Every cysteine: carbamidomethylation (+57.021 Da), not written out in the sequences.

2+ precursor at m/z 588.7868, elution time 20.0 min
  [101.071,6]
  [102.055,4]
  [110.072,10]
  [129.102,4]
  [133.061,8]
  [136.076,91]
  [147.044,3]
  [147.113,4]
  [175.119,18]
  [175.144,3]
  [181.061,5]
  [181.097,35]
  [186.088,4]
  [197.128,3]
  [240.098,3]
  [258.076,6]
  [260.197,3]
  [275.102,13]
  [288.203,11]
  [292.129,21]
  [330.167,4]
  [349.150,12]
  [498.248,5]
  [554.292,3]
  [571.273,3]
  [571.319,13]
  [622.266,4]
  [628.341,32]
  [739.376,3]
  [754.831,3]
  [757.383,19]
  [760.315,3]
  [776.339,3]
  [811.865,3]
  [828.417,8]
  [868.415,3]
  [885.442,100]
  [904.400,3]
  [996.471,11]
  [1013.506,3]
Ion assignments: 101.07 -> imm(Q), 102.06 -> imm(E), 136.08 -> imm(Y), 175.12 -> y1, 186.09 -> internal QG, 275.10 -> b2-NH3, 288.20 -> y2, 292.13 -> b2, 349.15 -> b3, 498.25 -> y10-H2O^2, 554.29 -> y5-NH3, 571.32 -> y5, 628.34 -> y6, 739.38 -> y7-H2O, 757.38 -> y7, 828.42 -> y8, 868.42 -> y9-NH3, 885.44 -> y9, 996.47 -> y10-NH3, 1013.51 -> y10
Rank 1: YQGAEGPGELR
Estimated probability: 99%
Chemical formula: C50H77N15O18; From protein: Probable oxidoreductase (Rv1751, O65936); Taxon: Mycobacterium tuberculosis; Measured neutral mass: 1175.559 Da; Residues the ladder does not order: P7-E9

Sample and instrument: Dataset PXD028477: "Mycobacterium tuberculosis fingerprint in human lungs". The study covers Homo sapiens and Mycobacterium tuberculosis H37Rv. The sample: material: exhaled breath condensate; extract: total protein, trypsin digest. The sample was digested using trypsin. Source instrument: Q Exactive HF-X.